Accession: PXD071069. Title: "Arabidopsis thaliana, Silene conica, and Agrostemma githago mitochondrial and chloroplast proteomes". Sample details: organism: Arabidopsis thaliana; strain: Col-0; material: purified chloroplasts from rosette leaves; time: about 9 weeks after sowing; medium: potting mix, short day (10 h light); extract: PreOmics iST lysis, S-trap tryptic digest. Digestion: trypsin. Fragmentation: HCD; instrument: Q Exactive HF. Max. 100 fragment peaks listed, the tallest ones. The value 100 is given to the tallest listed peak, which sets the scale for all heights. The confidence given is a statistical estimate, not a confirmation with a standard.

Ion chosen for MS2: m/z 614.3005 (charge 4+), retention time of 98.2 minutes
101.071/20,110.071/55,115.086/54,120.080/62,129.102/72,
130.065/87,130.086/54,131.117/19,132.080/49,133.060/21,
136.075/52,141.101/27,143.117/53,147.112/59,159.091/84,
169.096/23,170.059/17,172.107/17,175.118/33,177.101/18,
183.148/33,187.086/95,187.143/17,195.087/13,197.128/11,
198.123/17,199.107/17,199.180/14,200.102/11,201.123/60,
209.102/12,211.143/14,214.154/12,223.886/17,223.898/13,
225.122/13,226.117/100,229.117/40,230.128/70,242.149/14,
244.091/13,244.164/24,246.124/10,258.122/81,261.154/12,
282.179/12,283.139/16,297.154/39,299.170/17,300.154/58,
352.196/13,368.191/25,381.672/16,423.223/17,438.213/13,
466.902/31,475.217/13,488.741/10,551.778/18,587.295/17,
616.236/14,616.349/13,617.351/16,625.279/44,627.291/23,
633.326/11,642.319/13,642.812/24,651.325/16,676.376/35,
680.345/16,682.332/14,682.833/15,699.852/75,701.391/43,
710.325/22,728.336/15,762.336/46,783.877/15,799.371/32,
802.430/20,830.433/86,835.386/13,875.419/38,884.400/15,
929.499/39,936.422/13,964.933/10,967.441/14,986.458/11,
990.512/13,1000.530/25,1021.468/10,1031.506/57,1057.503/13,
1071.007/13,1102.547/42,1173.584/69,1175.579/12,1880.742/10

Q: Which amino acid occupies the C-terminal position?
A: K, lysine.

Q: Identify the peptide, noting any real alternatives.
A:
1) AWTIHAGM[Oxidation]TAPQAAGVIHSDFEK (99%)

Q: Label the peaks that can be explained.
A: Imm-W (159.091), b2 (258.122), y13++ (699.852), y1-H2O (129.102), a2 (230.128), y11 (1173.584), Imm-F (120.080), y1 (147.112), y9 (1031.506), Imm-H (110.071), y1-NH3 (130.086), y6 (762.336), y5 (625.279), y10 (1102.547), int. APQ (297.154), y7 (875.419), y13+++ (466.902), y10+++ (368.191), y12-NH3++ (642.812), Imm-Q (101.071), y10++ (551.778), int. AAGV (299.170), y3 (423.223), y11++ (587.295), b6 (680.345), y12++ (651.325), y6++ (381.672), b8 (884.400), b9-H2O (967.441), y12-H2O++ (642.319), y7++ (438.213), int. TIH (352.196), int. AAG (200.102)

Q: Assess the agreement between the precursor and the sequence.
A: Calculation gives m/z 614.3022, hence an error of -2.8 ppm.